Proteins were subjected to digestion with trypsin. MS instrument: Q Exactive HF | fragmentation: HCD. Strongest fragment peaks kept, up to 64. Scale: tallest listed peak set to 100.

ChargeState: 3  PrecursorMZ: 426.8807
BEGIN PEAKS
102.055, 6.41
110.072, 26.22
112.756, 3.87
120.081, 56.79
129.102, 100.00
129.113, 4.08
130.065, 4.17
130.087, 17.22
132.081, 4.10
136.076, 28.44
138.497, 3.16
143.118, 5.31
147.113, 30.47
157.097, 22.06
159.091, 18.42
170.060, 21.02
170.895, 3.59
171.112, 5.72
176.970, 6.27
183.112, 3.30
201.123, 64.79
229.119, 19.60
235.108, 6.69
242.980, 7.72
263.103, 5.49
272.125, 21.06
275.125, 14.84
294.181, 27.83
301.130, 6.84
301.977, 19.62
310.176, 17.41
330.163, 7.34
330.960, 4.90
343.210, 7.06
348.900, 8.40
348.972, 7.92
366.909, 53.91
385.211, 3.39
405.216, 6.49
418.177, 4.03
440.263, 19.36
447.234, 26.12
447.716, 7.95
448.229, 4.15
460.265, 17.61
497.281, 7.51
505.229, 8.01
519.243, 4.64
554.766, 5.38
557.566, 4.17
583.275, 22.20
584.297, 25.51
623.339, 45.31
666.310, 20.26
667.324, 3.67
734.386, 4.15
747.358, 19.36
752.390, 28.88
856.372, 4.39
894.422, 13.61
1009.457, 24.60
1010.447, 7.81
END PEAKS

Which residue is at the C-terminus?
Residue: lysine (K).

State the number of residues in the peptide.
Peptide length = 10 residues.

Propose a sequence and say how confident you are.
{"LGVDFYHHYK": "99%"}

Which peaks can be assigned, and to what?
ion	m/z
y1	147.113
y2	310.176
y3	447.234
y4	584.297
y5	747.358
y6	894.422
y6 2+	447.716
y7	1009.457
y7 2+	505.229
y8 2+	554.766
y9 2+	583.275
b2	171.112
b4	385.211
y1-H2O	129.102
y1-NH3	130.087
a2	143.118
int(GVD)	272.125
immonium H	110.072
immonium F	120.081
immonium Y	136.076

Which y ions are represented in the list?
y1, y2, y3, y4, y5, y6, y7, y8 and y9.

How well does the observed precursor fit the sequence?
The calculated m/z comes out at 426.8804, for an error of +0.8 ppm.

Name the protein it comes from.
Probable inactive beta-glucosidase 25 (BGLU25, O82772), residues 87 to 96.

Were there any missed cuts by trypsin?
No site was missed.